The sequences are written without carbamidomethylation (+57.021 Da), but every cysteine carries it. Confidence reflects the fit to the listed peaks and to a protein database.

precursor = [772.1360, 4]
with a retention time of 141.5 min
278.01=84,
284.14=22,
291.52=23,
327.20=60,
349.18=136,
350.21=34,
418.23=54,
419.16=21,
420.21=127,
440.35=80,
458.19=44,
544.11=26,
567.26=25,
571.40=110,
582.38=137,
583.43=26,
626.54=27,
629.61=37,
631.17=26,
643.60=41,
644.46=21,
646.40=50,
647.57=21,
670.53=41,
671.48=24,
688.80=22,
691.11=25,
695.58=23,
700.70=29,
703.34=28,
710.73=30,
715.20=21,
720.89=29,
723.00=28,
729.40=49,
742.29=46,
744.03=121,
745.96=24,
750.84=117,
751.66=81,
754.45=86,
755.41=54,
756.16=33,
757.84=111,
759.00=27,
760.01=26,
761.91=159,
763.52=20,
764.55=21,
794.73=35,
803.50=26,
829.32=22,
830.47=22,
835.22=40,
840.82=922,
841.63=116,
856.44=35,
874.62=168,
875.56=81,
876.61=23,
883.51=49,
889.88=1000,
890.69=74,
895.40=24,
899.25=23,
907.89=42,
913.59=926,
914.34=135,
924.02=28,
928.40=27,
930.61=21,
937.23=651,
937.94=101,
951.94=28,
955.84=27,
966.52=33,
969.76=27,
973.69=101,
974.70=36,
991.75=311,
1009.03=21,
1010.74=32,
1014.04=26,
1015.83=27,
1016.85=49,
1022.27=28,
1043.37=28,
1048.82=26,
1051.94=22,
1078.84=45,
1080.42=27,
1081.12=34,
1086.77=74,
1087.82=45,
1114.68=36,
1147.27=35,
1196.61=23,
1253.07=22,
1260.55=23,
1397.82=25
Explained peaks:
y(6)	582.38
y(13) 2+	670.53
y(22) 3+	840.82
y(23) 3+ +F	889.88
y(25) 3+ +AA	937.23
b(2) +(+43.01)-AY	278.01
b(3) +A	349.18
b(4) +A	420.21
b(5) +F	567.26
b(23) 3+ or y(24) 3+	913.59
b(3) iso1	350.21
y(6) iso1	583.43
Best candidate: (+43.01)-AYAAFPEFDLVRWHELSTDVLPHGGSK
Assignment confidence: highly likely, 85%
Next best: none of these [less likely, 15%]
Mods: carbamylation on the N-terminus
Formula: C142H205N37O41
Monoisotopic mass: 3084.5094 Da
Matched intensity: 49%
Protein match: Putative phosphatase YkrA (ykrA, Q45494)

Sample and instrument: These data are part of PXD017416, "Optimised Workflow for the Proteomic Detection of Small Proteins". The analysed material came from Bacillus subtilis subsp. subtilis str. 168. Experimental condition: strain: 168 trp+; material: cells; extract: Lys-C digest; method: LTQ Orbitrap Elite, CID. Which fragmentation method? CID. Expect fragment mass errors of up to 0.5 m/z.